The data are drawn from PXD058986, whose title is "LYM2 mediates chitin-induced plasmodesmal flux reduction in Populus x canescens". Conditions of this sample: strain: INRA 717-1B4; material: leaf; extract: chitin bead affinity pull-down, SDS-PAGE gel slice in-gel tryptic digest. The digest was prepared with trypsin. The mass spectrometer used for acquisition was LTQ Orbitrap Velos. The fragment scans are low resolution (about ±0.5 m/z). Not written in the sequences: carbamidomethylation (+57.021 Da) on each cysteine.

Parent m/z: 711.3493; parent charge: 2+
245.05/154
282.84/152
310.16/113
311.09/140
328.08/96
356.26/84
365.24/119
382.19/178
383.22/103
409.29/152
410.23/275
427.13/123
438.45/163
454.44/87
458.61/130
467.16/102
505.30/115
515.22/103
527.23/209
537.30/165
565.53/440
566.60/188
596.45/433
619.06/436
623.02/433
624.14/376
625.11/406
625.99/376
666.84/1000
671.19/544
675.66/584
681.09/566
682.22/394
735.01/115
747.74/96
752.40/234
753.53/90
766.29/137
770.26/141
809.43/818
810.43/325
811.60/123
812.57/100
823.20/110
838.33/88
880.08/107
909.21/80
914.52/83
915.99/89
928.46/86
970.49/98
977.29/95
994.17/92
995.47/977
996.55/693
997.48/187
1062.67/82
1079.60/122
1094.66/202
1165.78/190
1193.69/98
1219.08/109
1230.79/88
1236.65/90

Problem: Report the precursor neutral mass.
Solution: 1420.684 Da, calculated as (m/z − 1.00728) × 2.

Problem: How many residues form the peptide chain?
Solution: Peptide length = 14 residues.

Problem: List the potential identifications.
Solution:
1) QGAAVWGGASTFNR [99%]

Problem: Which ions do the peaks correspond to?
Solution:
537.30 y4
752.40 y7
809.43 y8
995.47 y9
1094.66 y10
1236.65 y12
619.06 y12(2+)
328.08 b4
427.13 b5
310.16 b4-H2O
311.09 b4-NH3
409.29 b5-H2O
410.23 b5-NH3
753.53 y7 M+1
810.43 y8 M+1
996.55 y9 M+1

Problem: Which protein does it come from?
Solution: Eukaryotic translation initiation factor 3 subunit B (POPTR_018G015200, U5FI58, Populus trichocarpa), residues 233 to 246 (shared; other genes: 1).